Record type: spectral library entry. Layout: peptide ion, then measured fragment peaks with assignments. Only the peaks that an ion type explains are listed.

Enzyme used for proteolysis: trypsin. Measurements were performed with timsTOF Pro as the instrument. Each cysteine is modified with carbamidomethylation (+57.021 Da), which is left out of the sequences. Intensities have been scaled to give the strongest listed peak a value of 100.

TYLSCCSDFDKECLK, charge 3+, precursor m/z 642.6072
237.123 41 a2
265.115 7 b2
391.193 6 internal FDK
420.229 25 y3
677.363 10 y5
731.294 27 y11++
765.810 7 y12-H2O++
792.386 19 y6
939.465 10 y7
1037.449 13 y8-NH3
1054.484 14 y8
1141.512 49 y9
1301.545 54 y10
1548.601 100 y12
1661.690 77 y13
How sure: confident